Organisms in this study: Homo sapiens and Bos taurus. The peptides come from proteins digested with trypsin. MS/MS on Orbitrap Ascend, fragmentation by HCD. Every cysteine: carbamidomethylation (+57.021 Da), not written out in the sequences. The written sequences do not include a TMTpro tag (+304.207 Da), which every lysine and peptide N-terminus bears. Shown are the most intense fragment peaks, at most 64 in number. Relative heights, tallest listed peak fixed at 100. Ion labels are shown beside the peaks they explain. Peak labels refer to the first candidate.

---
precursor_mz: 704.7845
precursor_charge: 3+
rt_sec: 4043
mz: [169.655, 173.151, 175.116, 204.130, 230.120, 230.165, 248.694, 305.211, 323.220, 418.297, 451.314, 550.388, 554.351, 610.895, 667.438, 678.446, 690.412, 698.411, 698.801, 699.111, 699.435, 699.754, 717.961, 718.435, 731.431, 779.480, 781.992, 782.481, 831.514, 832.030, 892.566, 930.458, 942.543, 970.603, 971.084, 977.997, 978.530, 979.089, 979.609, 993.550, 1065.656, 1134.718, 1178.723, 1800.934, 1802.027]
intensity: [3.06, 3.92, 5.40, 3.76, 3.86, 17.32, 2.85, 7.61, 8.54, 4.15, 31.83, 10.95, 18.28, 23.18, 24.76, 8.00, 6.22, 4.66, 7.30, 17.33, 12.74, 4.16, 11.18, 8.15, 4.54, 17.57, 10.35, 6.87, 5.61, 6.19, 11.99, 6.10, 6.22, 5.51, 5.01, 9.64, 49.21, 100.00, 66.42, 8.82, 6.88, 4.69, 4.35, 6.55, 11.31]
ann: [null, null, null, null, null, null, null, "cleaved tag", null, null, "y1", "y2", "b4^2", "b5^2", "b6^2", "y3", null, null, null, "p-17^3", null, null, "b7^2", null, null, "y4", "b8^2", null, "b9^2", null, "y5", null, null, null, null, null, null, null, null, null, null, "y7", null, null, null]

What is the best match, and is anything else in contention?
KIQEILTQVK (99%)

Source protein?
Insulin-like growth factor 2 mRNA-binding protein 3 (IGF2BP3, O00425, Homo sapiens), residues 552 to 561 (other genes whose proteins hold it: 1).